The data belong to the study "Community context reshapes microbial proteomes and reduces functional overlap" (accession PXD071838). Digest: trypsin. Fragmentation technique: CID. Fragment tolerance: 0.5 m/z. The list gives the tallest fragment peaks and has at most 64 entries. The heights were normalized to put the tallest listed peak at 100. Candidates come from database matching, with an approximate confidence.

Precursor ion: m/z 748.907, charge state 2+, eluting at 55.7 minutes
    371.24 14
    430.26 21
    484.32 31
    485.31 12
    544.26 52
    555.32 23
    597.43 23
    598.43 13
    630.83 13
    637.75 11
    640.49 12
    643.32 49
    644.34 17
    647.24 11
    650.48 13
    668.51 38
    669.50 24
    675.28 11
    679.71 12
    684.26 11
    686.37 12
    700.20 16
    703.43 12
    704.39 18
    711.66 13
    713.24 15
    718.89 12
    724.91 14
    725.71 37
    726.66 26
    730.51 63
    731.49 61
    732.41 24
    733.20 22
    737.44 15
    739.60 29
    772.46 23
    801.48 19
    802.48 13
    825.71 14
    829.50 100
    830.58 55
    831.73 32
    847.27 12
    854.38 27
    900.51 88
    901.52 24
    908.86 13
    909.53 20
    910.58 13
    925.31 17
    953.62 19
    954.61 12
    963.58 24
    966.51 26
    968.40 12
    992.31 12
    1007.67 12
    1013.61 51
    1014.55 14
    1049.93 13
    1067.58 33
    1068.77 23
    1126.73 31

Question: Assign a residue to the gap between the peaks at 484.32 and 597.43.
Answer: Gap of 113.11 observed, consistent with residue mass 113.08 for leucine or isoleucine (L/I).

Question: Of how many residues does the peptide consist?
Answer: The peptide has 15 residues.

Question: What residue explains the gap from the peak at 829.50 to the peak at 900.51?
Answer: The gap amounts to 71.01; the matching residue is alanine (A) at residue mass 71.04.

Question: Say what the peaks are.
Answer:
  430.26 y4
  544.26 y5
  643.32 y6
  772.46 y7
  829.50 y8
  900.51 y9
  1013.61 y10
  1126.73 y11
  371.24 b4
  484.32 b5
  597.43 b6
  668.51 b7
  953.62 b10
  1067.58 b11
  650.48 b7-H2O
  485.31 b5 isotope
  644.34 y6 isotope
  830.58 y8 isotope
  901.52 y9 isotope
  954.61 b10 isotope
  1014.55 y10 isotope
  1068.77 b11 isotope

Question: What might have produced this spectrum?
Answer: ALGEIIAGEVNPSAR
Match probability: 99%
Runners-up: n/a

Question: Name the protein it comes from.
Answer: Beta-glucosidase (SAMN02745229_03590, A0A1M6DT29, Butyrivibrio fibrisolvens), residues 326 to 340.

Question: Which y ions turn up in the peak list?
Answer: y4, y5, y6, y7, y8, y9, y10 and y11.